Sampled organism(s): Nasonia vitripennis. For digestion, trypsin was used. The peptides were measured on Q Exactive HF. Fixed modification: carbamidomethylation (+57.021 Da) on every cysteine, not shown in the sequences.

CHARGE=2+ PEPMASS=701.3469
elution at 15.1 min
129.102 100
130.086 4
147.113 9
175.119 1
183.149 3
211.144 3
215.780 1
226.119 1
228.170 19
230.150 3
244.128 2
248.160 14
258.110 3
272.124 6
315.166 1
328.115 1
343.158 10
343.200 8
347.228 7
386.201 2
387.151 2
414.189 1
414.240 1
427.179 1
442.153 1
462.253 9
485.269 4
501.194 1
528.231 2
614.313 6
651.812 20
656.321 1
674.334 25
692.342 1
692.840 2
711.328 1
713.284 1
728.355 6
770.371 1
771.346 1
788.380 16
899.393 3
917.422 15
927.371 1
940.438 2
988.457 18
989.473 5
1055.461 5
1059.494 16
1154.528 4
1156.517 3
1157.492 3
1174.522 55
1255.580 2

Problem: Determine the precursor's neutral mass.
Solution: Neutral mass = 2 × (m/z − 1.00728) = 1400.679 Da.

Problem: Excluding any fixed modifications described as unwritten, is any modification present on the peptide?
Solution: Modifications to report: none.

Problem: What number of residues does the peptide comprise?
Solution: The peptide is 13 residues long.

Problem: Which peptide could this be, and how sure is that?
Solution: VKDAAENPDDVTK 99%

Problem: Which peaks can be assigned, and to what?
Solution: 129.10 (y1-H2O), 130.09 (y1-NH3), 147.11 (y1), 211.14 (b2-NH3), 228.17 (b2), 230.15 (y2-H2O), 244.13 (int. KD), 248.16 (y2), 258.11 (int. DAA), 272.12 (int. AAE), 315.17 (int. KDA), 328.12 (int. PDD), 343.20 (b3), 347.23 (y3), 386.20 (int. KDAA), 387.15 (int. DAAE), 427.18 (int. PDDV), 442.15 (int. NPDD), 462.25 (y4), 485.27 (b5), 528.23 (b10++), 614.31 (b6), 651.81 (y12++), 656.32 (y6-H2O), 674.33 (y6), 692.34 (parent-H2O++), 692.84 (parent-NH3++), 711.33 (b7-NH3), 728.36 (b7), 770.37 (y7-H2O), 771.35 (y7-NH3), 788.38 (y7), 917.42 (y8), 940.44 (b9), 988.46 (y9), 1055.46 (b10), 1059.49 (y10), 1154.53 (b11), 1156.52 (y11-H2O), 1157.49 (y11-NH3), 1174.52 (y11), 1255.58 (b12)

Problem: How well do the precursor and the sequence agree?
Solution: The theoretical m/z is 701.3464, which gives an error of +0.6 ppm.

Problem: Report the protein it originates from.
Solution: 60S ribosomal protein L13 (100116342, K7IV97), residues 199 to 211.